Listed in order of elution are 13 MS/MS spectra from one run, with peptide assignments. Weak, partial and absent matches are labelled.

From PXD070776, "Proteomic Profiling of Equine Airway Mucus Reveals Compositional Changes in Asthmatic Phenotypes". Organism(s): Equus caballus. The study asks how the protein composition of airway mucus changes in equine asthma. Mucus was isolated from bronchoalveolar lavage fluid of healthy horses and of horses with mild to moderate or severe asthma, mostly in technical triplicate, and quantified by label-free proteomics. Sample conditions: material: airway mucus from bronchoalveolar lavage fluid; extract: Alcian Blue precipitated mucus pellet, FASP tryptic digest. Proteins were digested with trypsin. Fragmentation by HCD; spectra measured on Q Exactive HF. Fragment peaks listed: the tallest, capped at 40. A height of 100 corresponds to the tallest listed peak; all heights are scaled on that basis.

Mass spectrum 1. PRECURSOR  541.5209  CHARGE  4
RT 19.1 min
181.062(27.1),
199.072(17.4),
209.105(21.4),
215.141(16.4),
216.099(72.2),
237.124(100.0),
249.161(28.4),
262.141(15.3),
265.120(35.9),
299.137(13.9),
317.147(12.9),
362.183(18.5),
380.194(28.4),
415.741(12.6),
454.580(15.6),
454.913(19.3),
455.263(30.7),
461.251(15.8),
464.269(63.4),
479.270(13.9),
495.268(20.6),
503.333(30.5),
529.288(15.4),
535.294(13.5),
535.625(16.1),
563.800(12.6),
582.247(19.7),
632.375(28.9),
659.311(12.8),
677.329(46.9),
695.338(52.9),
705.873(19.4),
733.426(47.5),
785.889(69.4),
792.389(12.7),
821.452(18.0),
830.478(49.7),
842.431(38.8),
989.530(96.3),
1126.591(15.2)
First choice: SQTYIC(cam)NVAHPASSTK(cam)VDK (0.70)
Identified fragments: 262.141 [y2], 989.530 [y9], 495.268 [y9++], 1126.591 [y10], 563.800 [y10++], 705.873 [y13++], 785.889 [y14++], 842.431 [y15++], 216.099 [b2], 317.147 [b3], 199.072 [b2-NH3], 299.137 [b3-H2O]

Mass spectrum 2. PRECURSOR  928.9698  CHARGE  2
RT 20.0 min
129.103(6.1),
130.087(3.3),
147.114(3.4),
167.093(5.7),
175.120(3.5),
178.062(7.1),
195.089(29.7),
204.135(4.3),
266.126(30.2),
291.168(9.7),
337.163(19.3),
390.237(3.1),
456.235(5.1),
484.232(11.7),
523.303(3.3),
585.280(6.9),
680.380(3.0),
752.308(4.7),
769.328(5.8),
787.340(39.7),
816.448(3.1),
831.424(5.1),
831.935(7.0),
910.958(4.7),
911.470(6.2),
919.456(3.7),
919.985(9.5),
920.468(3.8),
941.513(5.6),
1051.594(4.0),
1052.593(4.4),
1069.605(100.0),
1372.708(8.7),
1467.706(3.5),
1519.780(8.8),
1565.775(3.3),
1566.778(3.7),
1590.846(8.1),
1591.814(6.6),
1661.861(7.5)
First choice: GHAAFTSDPRPTVEVSGK as its M+1 isotope (0.99)
Formula: C80H126N24O27; Bond coverage: 11 of 17; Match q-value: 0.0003
Identified fragments: 147.114 [y1], 204.135 [y2], 291.168 [y3], 390.237 [y4], 816.448 [y8], 1069.605 [y10], 1372.708 [y13], 1519.780 [y14], 1661.861 [y16], 831.424 [y16++], 195.089 [b2], 266.126 [b3], 337.163 [b4], 484.232 [b5], 585.280 [b6], 787.340 [b8], 1565.775 [b15], 129.103 [y1-H2O], 130.087 [y1-NH3], 1051.594 [y10-H2O], 769.328 [b8-H2O], 167.093 [a2], 456.235 [a5], 680.380 [int PRPTVE], 1052.593 [y10-H2O iso1], 1566.778 [b15 iso1]

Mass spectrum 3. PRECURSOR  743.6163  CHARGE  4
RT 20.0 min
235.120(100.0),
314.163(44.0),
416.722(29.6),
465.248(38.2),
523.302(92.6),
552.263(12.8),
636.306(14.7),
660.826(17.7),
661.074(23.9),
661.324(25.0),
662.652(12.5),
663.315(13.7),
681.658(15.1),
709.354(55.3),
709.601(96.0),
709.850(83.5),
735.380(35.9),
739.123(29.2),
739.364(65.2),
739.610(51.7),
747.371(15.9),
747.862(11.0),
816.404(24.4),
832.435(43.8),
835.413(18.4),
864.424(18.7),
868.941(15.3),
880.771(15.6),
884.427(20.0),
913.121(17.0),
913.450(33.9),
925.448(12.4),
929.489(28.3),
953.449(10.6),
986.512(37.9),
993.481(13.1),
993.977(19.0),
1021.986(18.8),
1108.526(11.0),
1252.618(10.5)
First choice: no reliable match

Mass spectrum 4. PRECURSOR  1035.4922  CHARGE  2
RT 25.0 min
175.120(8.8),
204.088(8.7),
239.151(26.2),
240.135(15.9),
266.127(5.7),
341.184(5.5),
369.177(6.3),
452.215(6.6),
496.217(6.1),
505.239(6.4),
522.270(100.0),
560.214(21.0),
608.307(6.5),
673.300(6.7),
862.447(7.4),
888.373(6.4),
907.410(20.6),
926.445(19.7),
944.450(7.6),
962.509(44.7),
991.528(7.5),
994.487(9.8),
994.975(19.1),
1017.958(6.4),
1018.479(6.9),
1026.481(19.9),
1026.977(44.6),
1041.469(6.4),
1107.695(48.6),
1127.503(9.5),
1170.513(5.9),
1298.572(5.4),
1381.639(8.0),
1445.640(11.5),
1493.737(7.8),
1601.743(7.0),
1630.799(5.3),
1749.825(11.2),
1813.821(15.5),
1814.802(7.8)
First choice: QKPDGVFQEDGPVIHQEM(ox) (0.99)
Formula: C89H136N24O31S; Bond coverage: 9 of 17; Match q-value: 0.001; Protein: Complement C3 (C3, A0A9L0RG95); Location: 1185-1202
Identified fragments: 560.214 [y4], 673.300 [y5], 926.445 [y8], 1041.469 [y9], 1170.513 [y10], 1298.572 [y11], 1445.640 [y12], 1601.743 [y14], 1813.821 [y16], 907.410 [y16++], 496.217 [y4-CH4SO], 862.447 [y8-CH4SO], 1381.639 [y12-CH4SO], 1749.825 [y16-CH4SO], 239.151 [b2-H2O], 240.135 [b2-NH3], 452.215 [b4-NH3], 608.307 [b6-NH3], 1127.503 [b10-NH3], 1493.737 [b14-NH3], 1630.799 [b15-NH3], 944.450 [b17-NH3++], 1026.481 [parent-H2O++], 1026.977 [parent-NH3++], 266.127 [int HQ], 341.184 [int KPD], 369.177 [int PDGV]

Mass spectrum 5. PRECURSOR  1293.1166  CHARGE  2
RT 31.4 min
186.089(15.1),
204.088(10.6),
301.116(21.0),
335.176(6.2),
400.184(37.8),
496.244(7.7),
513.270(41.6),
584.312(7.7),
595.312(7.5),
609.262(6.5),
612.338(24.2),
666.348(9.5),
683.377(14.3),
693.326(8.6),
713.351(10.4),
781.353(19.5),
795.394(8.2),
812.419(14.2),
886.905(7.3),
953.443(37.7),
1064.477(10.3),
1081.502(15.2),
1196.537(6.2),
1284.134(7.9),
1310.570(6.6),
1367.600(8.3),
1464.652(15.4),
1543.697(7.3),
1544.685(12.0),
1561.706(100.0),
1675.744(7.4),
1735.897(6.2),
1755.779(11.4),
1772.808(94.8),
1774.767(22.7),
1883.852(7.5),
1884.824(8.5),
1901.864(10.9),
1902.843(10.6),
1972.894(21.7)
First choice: NADVLVAEPNPPGNDQPYTEQMGK as its M+1 isotope (0.99)
Formula: C110H170N30O40S; Bond coverage: 17 of 23; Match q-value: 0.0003
Identified fragments: 335.176 [y3], 693.326 [y6], 953.443 [y8], 1081.502 [y9], 1196.537 [y10], 1310.570 [y11], 1367.600 [y12], 1464.652 [y13], 1561.706 [y14], 781.353 [y14++], 1675.744 [y15], 1772.808 [y16], 886.905 [y16++], 1972.894 [y18], 186.089 [b2], 301.116 [b3], 400.184 [b4], 513.270 [b5], 612.338 [b6], 683.377 [b7], 812.419 [b8], 1064.477 [y9-NH3], 1543.697 [y14-H2O], 1544.685 [y14-NH3], 1755.779 [y16-NH3], 1884.824 [y17-NH3], 496.244 [b5-NH3], 595.312 [b6-NH3], 666.348 [b7-NH3], 795.394 [b8-NH3], 609.262 [int PPGNDQ]

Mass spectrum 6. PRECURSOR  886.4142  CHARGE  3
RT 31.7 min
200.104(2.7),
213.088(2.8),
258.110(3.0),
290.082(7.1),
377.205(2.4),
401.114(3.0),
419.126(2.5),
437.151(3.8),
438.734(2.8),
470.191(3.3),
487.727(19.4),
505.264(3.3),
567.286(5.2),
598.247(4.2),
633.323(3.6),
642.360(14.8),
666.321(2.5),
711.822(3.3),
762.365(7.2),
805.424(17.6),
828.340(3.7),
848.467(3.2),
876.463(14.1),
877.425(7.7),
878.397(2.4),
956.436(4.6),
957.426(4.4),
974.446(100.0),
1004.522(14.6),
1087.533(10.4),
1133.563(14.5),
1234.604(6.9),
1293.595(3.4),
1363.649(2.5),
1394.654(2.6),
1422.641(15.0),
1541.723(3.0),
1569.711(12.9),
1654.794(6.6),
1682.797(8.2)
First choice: DRVTGLYAQEC(cam)EFIPDEQQTEK as its M+1 isotope (0.99)
Formula: C113H174N30O42S; Bond coverage: 13 of 21; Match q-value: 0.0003
Identified fragments: 377.205 [y3], 505.264 [y4], 633.323 [y5], 762.365 [y6], 974.446 [y8], 487.727 [y8++], 1087.533 [y9], 1234.604 [y10], 1363.649 [y11], 642.360 [b6], 805.424 [b7], 876.463 [b8], 438.734 [b8++], 1004.522 [b9], 1133.563 [b10], 567.286 [b10++], 1293.595 [b11], 1422.641 [b12], 711.822 [b12++], 1569.711 [b13], 1682.797 [b14], 956.436 [y8-H2O], 957.426 [y8-NH3], 848.467 [a8], 1541.723 [a13], 1654.794 [a14], 200.104 [int AQ], 213.088 [int PD], 258.110 [int QE], 290.082 [int EC(cam)], 401.114 [int EC(cam)E-H2O], 419.126 [int EC(cam)E], 437.151 [int C(cam)EF], 470.191 [int PDEQ], 598.247 [int PDEQQ]

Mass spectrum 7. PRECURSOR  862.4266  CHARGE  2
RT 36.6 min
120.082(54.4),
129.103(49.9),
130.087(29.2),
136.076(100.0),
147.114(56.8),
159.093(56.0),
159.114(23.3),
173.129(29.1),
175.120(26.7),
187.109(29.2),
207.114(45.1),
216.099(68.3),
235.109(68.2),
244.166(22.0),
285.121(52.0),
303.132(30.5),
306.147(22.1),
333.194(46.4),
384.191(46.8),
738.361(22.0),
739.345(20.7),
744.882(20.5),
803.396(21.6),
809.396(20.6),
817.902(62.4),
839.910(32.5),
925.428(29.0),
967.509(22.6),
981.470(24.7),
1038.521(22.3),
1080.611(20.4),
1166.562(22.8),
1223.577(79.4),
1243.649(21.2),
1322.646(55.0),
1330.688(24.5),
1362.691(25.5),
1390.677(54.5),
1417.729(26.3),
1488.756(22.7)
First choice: SQSVVGNALEFGN(deam)SWK (0.70); SQSVVGN(deam)ALEFGNSWK (0.10)
Identified fragments under the best match: 147.114 [y1], 333.194 [y2], 739.345 [y6], 981.470 [y8], 1166.562 [y10], 1223.577 [y11], 1322.646 [y12], 216.099 [b2], 303.132 [b3], 129.103 [y1-H2O], 130.087 [y1-NH3], 285.121 [b3-H2O], 384.191 [b4-H2O], 159.114 [int SV-CO], 187.109 [int SV], 120.082 [imm. F], 159.093 [imm. W]

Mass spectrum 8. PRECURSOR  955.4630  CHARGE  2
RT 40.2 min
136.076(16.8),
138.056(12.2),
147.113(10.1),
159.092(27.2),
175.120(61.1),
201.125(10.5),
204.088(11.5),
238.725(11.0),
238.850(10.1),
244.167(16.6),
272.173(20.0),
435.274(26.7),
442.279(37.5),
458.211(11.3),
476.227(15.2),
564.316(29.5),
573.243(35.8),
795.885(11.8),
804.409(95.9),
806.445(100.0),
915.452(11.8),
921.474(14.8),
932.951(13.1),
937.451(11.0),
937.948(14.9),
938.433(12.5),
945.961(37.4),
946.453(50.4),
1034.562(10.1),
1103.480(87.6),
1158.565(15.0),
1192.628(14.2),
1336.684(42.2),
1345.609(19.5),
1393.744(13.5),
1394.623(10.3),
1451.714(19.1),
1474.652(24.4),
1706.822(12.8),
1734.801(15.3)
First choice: WDRDGSGTLDLEEFLR as its M+1 isotope (0.99)
Formula: C83H125N23O29; Bond coverage: 10 of 15; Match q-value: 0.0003
Identified fragments: 175.120 [y1], 435.274 [y3], 564.316 [y4], 806.445 [y6], 921.474 [y7], 1034.562 [y8], 1192.628 [y10], 1336.684 [y12], 1451.714 [y13], 804.409 [y14++], 573.243 [b4], 1103.480 [b10], 1345.609 [b12], 1474.652 [b13], 1734.801 [b15], 1706.822 [a15], 945.961 [parent-H2O++], 946.453 [parent-NH3++], 159.092 [imm. W]

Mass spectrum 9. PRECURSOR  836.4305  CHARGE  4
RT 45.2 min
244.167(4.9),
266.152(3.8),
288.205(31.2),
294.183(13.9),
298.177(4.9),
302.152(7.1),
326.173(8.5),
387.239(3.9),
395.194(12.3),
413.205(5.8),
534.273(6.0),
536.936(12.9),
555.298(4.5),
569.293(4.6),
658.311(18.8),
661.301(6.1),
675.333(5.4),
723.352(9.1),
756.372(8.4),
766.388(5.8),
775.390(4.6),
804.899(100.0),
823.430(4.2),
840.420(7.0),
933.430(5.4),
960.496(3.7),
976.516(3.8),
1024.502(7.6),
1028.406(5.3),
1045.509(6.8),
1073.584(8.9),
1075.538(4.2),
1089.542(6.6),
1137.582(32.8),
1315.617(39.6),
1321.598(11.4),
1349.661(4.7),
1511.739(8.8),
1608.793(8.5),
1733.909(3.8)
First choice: GPFLPDHM(ox)LLPDISLAPPVPEGVFHDMDLR as its M+1 isotope (0.80); GPFLP(ox)DHMLLPDISLAPPVPEGVFHDMDLR as its M+1 isotope (0.05)
Protein: Inter-alpha-trypsin inhibitor heavy chain 4 (ITIH4, A0A3Q2H3F6); Location: 739-768
Identified fragments under the best match: 288.205 [y2], 534.273 [y4], 933.430 [y7], 1315.617 [y11], 658.311 [y11++], 1511.739 [y13], 756.372 [y13++], 1608.793 [y14], 804.899 [y14++], 536.936 [y14+++], 840.420 [y15++], 302.152 [b3], 1024.502 [b9], 1137.582 [b10], 569.293 [b10++], 1349.661 [b12], 675.333 [b12++], 775.390 [b14++], 1733.909 [b16], 960.496 [b9-CH4SO], 1073.584 [b10-CH4SO], 766.388 [b14-H2O++], 266.152 [int APP], 294.183 [int PPV], 326.173 [int LPD], 413.205 [int PDIS], 723.352 [int PDHM(ox)LL]

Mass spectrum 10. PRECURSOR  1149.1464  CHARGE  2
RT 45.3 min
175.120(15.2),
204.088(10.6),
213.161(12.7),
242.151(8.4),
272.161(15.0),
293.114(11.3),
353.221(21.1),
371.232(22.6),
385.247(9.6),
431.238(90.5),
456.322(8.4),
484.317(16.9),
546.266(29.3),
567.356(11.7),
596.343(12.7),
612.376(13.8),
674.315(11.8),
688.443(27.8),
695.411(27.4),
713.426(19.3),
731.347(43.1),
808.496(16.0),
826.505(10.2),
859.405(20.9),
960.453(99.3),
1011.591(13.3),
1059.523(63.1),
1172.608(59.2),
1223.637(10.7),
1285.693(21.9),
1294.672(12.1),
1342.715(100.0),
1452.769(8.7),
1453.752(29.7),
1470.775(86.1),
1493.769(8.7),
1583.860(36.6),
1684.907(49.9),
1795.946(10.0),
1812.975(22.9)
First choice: VLSALQTIQGLLVTQGGAN(deam)GQAR as its M+1 isotope (0.90)
Formula: C98H170N30O33; Bond coverage: 16 of 22; Protein: Angiotensinogen (AGT, F6W4R2); Location: 195-217
Identified fragments: 175.120 [y1], 431.238 [y4], 546.266 [y5], 731.347 [y8], 859.405 [y9], 960.453 [y10], 1059.523 [y11], 1172.608 [y12], 1285.693 [y13], 1342.715 [y14], 1470.775 [y15], 1583.860 [y16], 1684.907 [y17], 1812.975 [y18], 213.161 [b2], 371.232 [b4], 484.317 [b5], 612.376 [b6], 713.426 [b7], 826.505 [b8], 1011.591 [b10], 1452.769 [y15-H2O], 1453.752 [y15-NH3], 1795.946 [y18-NH3], 353.221 [b4-H2O], 695.411 [b7-H2O], 808.496 [b8-H2O], 456.322 [a5], 242.151 [int LQ], 272.161 [int LSA], 385.247 [int LSAL]

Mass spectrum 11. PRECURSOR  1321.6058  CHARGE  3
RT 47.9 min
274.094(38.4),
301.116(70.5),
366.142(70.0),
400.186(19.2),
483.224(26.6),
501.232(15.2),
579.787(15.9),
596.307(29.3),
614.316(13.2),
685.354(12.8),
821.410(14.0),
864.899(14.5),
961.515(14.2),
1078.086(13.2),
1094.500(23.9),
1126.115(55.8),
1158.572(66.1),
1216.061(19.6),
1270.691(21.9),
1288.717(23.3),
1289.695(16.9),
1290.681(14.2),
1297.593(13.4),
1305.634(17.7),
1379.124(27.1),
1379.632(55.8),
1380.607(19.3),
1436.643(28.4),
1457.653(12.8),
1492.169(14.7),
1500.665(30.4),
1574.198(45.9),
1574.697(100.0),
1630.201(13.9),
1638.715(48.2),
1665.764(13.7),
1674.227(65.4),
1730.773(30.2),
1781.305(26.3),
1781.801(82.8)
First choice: DGQVTLAEFQDYYSGVSASVDRDEEFVAMMTSAWR as its M+2 isotope (0.90)
Formula: C172H254N44O60S2; Bond coverage: 14 of 34; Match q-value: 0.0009
Identified fragments: 1457.653 [y12], 864.899 [y14++], 1094.500 [y19++], 1216.061 [y22++], 1297.593 [y23++], 1379.124 [y24++], 1436.643 [y25++], 1500.665 [y26++], 1574.198 [y27++], 1638.715 [y28++], 1674.227 [y29++], 1730.773 [y30++], 1781.305 [y31++], 301.116 [b3], 400.186 [b4], 501.232 [b5], 614.316 [b6], 685.354 [b7], 1630.201 [y28-NH3++], 483.224 [b5-H2O], 596.307 [b6-H2O], 1379.632 [y24++ iso1], 1574.697 [y27++ iso1], 1781.801 [y31++ iso1]

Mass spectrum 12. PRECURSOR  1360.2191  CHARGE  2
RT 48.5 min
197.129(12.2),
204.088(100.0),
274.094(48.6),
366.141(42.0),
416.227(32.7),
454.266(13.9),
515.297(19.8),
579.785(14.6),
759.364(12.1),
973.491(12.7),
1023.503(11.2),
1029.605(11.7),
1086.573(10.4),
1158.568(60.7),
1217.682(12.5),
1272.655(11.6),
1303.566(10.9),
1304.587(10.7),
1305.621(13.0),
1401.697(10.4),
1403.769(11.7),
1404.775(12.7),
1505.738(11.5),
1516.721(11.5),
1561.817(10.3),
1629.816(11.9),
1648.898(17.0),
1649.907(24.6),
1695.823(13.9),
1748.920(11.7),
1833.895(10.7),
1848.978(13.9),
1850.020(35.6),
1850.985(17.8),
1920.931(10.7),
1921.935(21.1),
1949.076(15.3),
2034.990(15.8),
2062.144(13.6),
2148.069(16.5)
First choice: VSLTAVLNSGFLDEWLTLEDVPSGR as its M+1 isotope (0.99)
Formula: C122H192N30O40; Bond coverage: 13 of 24; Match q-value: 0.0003; Protein: Extended synaptotagmin-1 (ESYT1, A0A9L0S221); Location: 712-736
Identified fragments: 416.227 [y4], 515.297 [y5], 759.364 [y7], 973.491 [y9], 1086.573 [y10], 1272.655 [y11], 1401.697 [y12], 1516.721 [y13], 1629.816 [y14], 1833.895 [y16], 1920.931 [y17], 2034.990 [y18], 2148.069 [y19], 454.266 [b5-H2O], 1921.935 [y17 iso1]

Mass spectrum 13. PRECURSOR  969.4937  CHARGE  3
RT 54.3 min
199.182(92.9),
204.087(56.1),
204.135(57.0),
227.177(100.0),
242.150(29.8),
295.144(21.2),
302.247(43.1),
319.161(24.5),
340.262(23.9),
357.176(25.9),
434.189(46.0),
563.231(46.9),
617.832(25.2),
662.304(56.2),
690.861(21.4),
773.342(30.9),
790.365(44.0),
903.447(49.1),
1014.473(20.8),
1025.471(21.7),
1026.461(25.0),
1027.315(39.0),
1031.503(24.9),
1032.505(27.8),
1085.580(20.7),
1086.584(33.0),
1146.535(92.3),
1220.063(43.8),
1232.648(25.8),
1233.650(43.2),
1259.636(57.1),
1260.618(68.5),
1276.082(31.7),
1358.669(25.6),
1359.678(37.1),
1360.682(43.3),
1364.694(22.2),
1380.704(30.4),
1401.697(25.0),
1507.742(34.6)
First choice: no peptide assigned